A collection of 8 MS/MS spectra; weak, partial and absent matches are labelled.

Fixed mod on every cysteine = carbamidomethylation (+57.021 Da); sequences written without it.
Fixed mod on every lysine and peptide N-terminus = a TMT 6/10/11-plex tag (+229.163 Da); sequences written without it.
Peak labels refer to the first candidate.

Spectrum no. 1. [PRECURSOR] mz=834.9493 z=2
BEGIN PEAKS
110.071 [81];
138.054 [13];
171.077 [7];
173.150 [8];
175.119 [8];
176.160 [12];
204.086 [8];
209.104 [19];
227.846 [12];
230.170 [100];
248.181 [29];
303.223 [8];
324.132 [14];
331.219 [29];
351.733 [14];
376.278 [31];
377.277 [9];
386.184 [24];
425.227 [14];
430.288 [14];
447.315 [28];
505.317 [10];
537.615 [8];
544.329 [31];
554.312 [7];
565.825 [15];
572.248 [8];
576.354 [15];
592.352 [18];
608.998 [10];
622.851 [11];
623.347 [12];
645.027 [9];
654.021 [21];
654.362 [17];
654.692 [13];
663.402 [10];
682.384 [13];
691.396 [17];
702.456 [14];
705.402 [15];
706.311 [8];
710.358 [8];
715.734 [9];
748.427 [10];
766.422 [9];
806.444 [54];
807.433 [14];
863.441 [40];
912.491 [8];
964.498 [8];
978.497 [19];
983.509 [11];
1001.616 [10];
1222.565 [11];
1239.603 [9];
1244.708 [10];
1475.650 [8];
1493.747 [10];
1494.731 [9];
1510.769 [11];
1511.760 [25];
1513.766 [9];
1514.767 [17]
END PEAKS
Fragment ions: 376.278 y1, 447.315 y2, 576.354 y3, 705.402 y4, 806.444 y5, 978.497 y7, 1239.603 y9, 331.219 b1, 430.288 b2, 544.329 b3, 691.396 b4, 748.427 b5, 863.441 b6, 964.498 b7, 1222.565 b9, 303.223 a1, 663.402 a4, 230.170 intact tag
First choice: TVNFGDTEEAK (confidence 99%)
PTMs: only the fixed ones
Theoretical neutral mass: 1667.8772 Da
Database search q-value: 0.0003
Protein match: Alpha-1-antitrypsin (SERPINA1, P01009)
Organism: Homo sapiens
Observed mass: 1667.884 Da
Termini: one end was not made by the enzyme

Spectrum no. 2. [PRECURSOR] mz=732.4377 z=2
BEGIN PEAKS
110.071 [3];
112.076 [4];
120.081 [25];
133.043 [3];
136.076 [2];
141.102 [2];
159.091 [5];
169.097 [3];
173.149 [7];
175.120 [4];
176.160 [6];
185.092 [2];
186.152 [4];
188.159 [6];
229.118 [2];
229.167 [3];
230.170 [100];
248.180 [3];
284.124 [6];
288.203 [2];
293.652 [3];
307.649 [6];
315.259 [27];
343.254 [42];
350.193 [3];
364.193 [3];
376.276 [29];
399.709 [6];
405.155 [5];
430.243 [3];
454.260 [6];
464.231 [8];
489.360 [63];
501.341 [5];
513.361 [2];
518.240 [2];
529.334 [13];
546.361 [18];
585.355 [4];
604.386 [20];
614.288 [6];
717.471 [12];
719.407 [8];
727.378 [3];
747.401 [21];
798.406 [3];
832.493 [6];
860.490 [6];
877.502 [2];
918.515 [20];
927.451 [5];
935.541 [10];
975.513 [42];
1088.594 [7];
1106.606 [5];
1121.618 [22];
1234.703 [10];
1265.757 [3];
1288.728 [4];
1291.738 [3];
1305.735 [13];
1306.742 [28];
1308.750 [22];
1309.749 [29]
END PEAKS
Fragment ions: 376.276 y1, 489.360 y2, 604.386 y3, 717.471 y4, 935.541 y5, 1121.618 y6, 343.254 b1, 529.334 b2, 747.401 b3, 860.490 b4, 975.513 b5, 1088.594 b6, 918.515 y5-NH3, 315.259 a1, 501.341 a2, 719.407 a3, 832.493 a4, 229.118 int. LD, 405.155 int. WW(+31.99), 518.240 int. WW(+31.99)L, 159.091 imm. W, 230.170 intact tag
First choice: LWW(+31.99)LDLK (confidence 90%)
PTMs: dioxidation on W3
Theoretical neutral mass: 1462.8590 Da
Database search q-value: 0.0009
Protein match: Hemopexin (HPX, P02790)
Organism: Homo sapiens
Observed mass: 1462.861 Da

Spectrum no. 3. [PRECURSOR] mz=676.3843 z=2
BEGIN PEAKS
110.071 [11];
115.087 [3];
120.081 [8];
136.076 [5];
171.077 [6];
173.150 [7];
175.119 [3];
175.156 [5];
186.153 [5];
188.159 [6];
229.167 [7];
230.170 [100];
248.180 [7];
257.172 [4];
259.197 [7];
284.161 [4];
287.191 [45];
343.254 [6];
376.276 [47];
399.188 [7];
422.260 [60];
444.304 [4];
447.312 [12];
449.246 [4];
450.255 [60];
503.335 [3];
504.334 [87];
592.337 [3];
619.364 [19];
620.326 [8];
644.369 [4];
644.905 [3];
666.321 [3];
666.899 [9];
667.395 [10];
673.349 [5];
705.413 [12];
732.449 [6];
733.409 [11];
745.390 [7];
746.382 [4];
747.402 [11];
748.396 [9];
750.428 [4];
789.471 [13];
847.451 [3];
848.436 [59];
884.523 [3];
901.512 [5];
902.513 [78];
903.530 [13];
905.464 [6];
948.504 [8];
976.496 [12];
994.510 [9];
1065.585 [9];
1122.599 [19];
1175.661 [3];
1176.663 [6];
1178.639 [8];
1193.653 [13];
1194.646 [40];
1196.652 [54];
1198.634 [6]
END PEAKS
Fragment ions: 376.276 y1, 447.312 y2, 504.334 y3, 619.364 y4, 732.449 y5, 789.471 y6, 902.513 y7, 1065.585 y8, 287.191 b1, 450.255 b2, 620.326 b4, 733.409 b5, 848.436 b6, 905.464 b7, 976.496 b8, 259.197 a1, 422.260 a2, 705.413 a5, 948.504 a8, 171.077 int. P(+15.99)G, 284.161 int. P(+15.99)GL, 399.188 int. P(+15.99)GLD, 136.076 imm. Y, 230.170 intact tag
First choice: GYP(+15.99)GLDGAK (confidence 90%)
PTMs: oxidation on P3
Theoretical neutral mass: 1350.7549 Da
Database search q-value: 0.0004
Protein match: Collagen alpha-1(II) chain (COL2A1, P02458)
Organism: Homo sapiens
Observed mass: 1350.754 Da

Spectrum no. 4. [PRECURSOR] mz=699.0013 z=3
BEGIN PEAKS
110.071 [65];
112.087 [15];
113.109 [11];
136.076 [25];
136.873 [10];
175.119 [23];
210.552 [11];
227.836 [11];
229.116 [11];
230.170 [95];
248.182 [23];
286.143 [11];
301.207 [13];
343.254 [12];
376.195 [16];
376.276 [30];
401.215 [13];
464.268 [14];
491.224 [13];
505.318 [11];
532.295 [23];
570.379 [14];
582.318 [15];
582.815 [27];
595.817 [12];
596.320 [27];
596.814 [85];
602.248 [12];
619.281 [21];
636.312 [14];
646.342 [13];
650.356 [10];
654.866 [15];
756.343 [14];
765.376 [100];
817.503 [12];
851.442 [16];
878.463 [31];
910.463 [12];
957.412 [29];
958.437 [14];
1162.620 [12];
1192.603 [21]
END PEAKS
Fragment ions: 175.119 y1, 376.195 y3, 491.224 y4, 619.281 y5, 756.343 y6, 957.412 y8, 301.207 b1, 464.268 b2, 650.356 b3, 765.376 b4, 878.463 b5, 602.248 y5-NH3, 110.071 imm. H, 112.087 imm. R-NH3, 136.076 imm. Y, 230.170 intact tag
First choice: AYWDIM(+15.99)ISNHQN(+0.98)SNR (confidence 90%); AYWDIM(+15.99)ISNHQNSN(+0.98)R (confidence 5%)
The peaks do not settle the modification site.
PTMs: oxidation on M6 and deamidation on N12
Theoretical neutral mass: 2093.9792 Da
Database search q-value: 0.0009
Protein match: Serum amyloid A-4 protein (SAA4, P35542)
Organism: Homo sapiens
Observed mass: 2093.982 Da

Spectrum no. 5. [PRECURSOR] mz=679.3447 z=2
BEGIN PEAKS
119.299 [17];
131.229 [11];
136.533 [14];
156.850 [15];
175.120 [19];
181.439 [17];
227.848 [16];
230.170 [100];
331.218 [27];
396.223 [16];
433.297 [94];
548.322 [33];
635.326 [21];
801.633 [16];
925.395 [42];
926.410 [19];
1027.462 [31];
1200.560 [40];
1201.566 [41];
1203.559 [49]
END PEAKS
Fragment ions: 433.297 y2, 548.322 y3, 926.410 y5, 1027.462 y6, 331.218 b1, 925.395 b5, 230.170 intact tag
First choice: TTCW(+31.99)DGK (confidence 90%)
PTMs: dioxidation on W4
Theoretical neutral mass: 1356.6749 Da
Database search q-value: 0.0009
Observed mass: 1356.675 Da

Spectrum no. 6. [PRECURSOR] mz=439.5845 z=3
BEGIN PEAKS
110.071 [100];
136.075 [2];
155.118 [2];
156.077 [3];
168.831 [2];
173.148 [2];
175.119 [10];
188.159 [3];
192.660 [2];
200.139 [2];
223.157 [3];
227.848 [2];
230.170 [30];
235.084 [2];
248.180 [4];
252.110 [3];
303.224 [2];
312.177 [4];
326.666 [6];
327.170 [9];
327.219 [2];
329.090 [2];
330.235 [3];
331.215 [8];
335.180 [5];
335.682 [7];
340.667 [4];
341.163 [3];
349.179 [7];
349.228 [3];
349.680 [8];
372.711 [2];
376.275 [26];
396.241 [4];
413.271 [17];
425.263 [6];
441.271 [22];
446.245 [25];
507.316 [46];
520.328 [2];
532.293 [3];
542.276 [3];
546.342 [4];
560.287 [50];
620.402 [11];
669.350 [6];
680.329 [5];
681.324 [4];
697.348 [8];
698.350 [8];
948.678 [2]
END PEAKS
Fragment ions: 376.275 y1, 507.316 y2, 620.402 y3, 331.215 b1, 446.245 b2, 560.287 b3, 697.348 b4, 349.179 b4++, 542.276 b3-H2O, 340.667 b4-NH3++, 303.224 a1, 532.293 a3, 669.350 a4, 252.110 int. NH, 110.071 imm. H, 230.170 intact tag
First choice: TN(+0.98)NHIMK (confidence 98%)
PTMs: deamidation on N2
Theoretical neutral mass: 1315.7324 Da
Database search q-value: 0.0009
Protein match: Heparin cofactor 2 (SERPIND1, P05546)
Organism: Homo sapiens
Observed mass: 1315.732 Da

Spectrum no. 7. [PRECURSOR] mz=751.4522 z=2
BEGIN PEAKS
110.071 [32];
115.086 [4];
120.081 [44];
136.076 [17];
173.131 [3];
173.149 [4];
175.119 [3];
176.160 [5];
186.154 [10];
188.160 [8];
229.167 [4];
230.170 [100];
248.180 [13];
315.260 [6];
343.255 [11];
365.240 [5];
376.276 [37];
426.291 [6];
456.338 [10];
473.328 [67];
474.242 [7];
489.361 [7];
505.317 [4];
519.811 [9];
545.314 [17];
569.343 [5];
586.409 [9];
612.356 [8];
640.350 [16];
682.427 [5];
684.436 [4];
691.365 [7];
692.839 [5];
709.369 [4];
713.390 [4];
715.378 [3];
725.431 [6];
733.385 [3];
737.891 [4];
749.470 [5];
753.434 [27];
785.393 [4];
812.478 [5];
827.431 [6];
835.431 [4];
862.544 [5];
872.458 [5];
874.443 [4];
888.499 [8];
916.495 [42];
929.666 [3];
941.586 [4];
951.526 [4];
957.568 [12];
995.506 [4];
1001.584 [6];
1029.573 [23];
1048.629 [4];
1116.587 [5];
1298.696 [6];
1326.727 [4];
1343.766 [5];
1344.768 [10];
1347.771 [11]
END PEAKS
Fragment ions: 376.276 y1, 473.328 y2, 586.409 y3, 749.470 y4, 862.544 y5, 1048.629 y7, 640.350 b4, 753.434 b5, 916.495 b6, 1029.573 b7, 426.291 a2, 612.356 a4, 888.499 a6, 1001.584 a7, 136.076 imm. Y, 230.170 intact tag
First choice: E(-18.01)IGELYLPK (confidence 75%); EIGE(-18.01)LYLPK (confidence 10%)
The peaks do not settle the modification site.
Protein match: Alpha-1-antichymotrypsin (SERPINA3, P01011)
Organism: Homo sapiens
Observed mass: 1500.890 Da

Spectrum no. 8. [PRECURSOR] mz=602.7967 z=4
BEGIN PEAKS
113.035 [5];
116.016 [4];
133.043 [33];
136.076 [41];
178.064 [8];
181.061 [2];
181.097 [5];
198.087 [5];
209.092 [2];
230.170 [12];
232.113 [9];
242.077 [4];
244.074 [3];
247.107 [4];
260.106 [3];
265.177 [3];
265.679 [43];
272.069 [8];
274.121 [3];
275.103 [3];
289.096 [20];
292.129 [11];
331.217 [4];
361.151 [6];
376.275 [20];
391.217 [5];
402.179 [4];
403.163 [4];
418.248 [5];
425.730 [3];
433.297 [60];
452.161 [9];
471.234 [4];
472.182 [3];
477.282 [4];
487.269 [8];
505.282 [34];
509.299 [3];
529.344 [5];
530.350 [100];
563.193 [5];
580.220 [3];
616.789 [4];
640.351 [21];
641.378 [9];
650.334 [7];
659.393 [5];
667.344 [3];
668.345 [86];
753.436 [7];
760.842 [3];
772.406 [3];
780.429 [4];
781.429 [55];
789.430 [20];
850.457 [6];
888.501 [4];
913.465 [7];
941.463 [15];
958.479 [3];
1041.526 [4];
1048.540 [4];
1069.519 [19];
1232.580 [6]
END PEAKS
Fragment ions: no assignments
First choice: no confident match
Observed mass: 2407.158 Da

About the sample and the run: The sample was obtained from Homo sapiens. The study characterizes the vitreous proteome and phosphoproteome of patients with idiopathic epiretinal membrane, compared with patients with idiopathic macular hole as controls, to find fibrosis-related biomarkers and therapeutic targets. Samples were TMT-labelled and pooled, with parallel reaction monitoring used for verification. Digest: trypsin. Data were collected with HCD fragmentation on Orbitrap Exploris 480.